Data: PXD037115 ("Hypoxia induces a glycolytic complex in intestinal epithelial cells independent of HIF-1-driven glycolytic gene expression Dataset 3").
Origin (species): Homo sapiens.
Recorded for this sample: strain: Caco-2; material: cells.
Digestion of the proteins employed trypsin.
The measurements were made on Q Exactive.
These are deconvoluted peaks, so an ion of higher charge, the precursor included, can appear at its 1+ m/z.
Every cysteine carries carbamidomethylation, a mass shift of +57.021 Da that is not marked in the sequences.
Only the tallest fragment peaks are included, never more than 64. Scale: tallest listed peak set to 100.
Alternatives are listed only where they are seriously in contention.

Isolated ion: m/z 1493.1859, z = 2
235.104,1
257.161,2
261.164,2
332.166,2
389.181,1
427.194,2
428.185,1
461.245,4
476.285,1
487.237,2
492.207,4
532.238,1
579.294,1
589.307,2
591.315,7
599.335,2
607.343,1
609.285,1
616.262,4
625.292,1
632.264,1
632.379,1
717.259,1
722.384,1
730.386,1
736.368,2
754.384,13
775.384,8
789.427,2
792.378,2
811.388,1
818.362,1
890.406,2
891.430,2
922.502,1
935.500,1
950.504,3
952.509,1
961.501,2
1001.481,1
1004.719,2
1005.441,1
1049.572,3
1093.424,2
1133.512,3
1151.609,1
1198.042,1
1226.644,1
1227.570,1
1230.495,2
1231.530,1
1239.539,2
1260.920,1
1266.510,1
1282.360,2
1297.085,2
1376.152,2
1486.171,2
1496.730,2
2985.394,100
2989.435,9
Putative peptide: SFIKDYPVVSIEDPFDQDDWGAWQK - 99%
PTMs: none | Formula: C139H193N31O43 | Precursor error: -9.9 ppm | Backbone bonds with an ion: 13 of 24 | Protein's organism: Homo sapiens | Order taken from the database: S1-F2, I3-K4, P7-V8, S10-D16, W23-K25
Interpreted peaks: 235.104 -> b2; 257.161 -> y2-H2O; 461.245 -> y3; 476.285 -> b4; 589.307 -> y5; 591.315 -> b5; 736.368 -> b6-H2O; 754.384 -> b6; 775.384 -> y6; 890.406 -> y7; 922.502 -> a8; 950.504 -> b8; 1005.441 -> y8; 1049.572 -> b9; 1133.512 -> y9; 1198.042 -> y20++; 1227.570 -> b21++; 1230.495 -> y10-H2O; 1376.152 -> y23++; 2985.394 -> p